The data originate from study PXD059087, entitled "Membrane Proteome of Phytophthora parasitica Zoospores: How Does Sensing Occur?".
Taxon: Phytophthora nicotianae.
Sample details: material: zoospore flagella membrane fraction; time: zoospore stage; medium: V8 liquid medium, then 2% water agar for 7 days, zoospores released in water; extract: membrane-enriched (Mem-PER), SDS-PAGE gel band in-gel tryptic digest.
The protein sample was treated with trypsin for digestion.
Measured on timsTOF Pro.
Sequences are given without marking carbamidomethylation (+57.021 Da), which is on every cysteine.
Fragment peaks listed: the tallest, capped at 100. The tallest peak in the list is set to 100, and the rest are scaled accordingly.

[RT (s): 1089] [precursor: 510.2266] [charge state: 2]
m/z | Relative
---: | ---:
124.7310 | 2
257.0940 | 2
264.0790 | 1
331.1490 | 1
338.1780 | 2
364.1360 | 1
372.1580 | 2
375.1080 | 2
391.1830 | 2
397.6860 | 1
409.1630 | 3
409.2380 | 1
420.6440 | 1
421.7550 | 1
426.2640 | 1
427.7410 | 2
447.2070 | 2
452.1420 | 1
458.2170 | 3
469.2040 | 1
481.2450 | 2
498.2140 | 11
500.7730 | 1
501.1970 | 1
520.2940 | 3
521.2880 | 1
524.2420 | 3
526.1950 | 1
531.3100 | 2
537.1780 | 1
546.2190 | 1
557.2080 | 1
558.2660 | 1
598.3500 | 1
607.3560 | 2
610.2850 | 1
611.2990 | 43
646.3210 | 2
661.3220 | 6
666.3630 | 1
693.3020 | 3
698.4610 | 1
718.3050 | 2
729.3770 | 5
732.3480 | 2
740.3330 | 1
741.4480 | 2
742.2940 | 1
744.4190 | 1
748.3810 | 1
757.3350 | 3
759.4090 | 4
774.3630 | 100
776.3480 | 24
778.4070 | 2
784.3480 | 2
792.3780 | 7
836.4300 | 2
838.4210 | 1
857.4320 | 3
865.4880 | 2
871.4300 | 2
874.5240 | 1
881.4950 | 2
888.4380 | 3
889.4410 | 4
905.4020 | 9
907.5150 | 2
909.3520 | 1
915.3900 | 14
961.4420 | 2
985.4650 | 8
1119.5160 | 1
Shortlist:
1) NMYLCYR, 99%
Molecular formula: C44H66N12O12S2
Calculated mass: 1018.4365 Da
Precursor error: +2.1 ppm
Share of listed intensity explained: 49%
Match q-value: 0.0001
Neutral mass: 1018.439 Da
Peaks accounted for:
498.2140 → y_3
611.2990 → y_4
774.3630 → y_5
905.4020 → y_6
757.3350 → y_5-NH3